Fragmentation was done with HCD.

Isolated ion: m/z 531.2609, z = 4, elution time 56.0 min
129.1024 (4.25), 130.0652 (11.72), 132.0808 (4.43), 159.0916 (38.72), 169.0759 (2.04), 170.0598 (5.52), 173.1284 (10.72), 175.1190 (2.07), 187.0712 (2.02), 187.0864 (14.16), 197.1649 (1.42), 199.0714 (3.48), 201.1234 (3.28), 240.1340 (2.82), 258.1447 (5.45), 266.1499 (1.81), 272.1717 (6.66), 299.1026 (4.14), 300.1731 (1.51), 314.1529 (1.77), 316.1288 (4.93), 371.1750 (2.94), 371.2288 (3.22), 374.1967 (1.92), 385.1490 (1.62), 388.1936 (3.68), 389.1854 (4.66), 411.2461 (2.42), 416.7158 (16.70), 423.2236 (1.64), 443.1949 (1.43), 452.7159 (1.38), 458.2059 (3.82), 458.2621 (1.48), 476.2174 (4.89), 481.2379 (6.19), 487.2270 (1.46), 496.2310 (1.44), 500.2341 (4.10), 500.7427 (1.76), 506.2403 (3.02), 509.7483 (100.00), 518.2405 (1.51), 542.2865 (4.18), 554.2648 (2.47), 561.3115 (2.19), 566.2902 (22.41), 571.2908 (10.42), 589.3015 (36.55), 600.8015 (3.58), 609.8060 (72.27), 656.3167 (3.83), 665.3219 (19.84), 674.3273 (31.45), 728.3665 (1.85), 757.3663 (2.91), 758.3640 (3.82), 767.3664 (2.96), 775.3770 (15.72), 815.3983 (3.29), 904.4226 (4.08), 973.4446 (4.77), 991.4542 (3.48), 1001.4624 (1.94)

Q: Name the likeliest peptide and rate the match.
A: KEMSLWESLGESWMRPR
ID confidence: 0.99
Other possibilities: none

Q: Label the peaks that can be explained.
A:
ion	m/z
y1	175.1190
y2	272.1717
y6²⁺	416.7158
y7²⁺	481.2379
y8²⁺	509.7483
y9²⁺	566.2902
y10²⁺	609.8060
y11²⁺	674.3273
y12²⁺	767.3664
b2	258.1447
b3	389.1854
b4	476.2174
b5	589.3015
b6	775.3770
b6²⁺	388.1936
b7	904.4226
b7²⁺	452.7159
b8	991.4542
b8²⁺	496.2310
y3-NH3	411.2461
y4-NH3	542.2865
y5-NH3	728.3665
y6-NH3	815.3983
y8-NH3	1001.4624
y8-H2O²⁺	500.7427
y10-H2O²⁺	600.8015
b2-H2O	240.1340
b3-H2O	371.1750
b4-H2O	458.2059
b5-H2O	571.2908
b6-H2O	757.3663
b8-H2O	973.4446
b8-H2O²⁺	487.2270
internal SL-CO	173.1284
internal GE	187.0712
internal SL	201.1234
internal LW	300.1731
internal WE	316.1288
internal MSLW	518.2405
imm(W)	159.0916